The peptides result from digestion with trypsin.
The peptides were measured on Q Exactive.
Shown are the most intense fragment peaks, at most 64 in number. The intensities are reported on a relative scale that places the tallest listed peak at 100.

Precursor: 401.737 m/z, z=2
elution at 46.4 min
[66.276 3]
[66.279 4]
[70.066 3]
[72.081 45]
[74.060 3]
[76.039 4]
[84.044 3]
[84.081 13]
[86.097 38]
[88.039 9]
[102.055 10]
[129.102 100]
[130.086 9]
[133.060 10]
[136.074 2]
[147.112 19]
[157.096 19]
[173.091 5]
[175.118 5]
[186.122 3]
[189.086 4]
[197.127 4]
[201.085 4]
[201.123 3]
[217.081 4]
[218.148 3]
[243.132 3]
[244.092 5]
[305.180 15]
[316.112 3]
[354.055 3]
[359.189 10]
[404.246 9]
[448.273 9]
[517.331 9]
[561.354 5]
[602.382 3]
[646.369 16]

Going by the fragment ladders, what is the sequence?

Precursor m/z = 401.737, charge = 2+, neutral mass = 801.459 Da.

y ions read from the C-terminal end; the starting point is water plus a proton (19.018):
y1 147.112: +128.094 = K
y2 218.148: +71.036 = A
y3 305.180: +87.032 = S
y4 404.246: +99.066 = V
y5 517.331: +113.085 = L/I
y6 646.369: +129.038 = E
Last y ion to whole peptide (MH+): 156.10 = maybe R, or G + V; order not shown

Putting the steps together: {156.10}ELVSAK. This is not a full sequence. Each L may be isoleucine.

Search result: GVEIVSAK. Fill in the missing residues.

GV weighs 156.090, for the gap of 156.10.
The whole peptide comes to 801.460 Da, against 801.459 measured.

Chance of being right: 99%
Matched peaks: 72.081 imm. V, 84.044 imm. E-H2O, 84.081 imm. K-NH3, 86.097 imm. L/I, 102.055 imm. E, 129.102 a2+, 130.086 y1-NH3+, 147.112 y1+, 157.096 b2+, 201.123 y2-NH3+, 218.148 y2+, 243.132 int(EI), 305.180 y3+, 404.246 y4+, 517.331 y5+, 646.369 y6+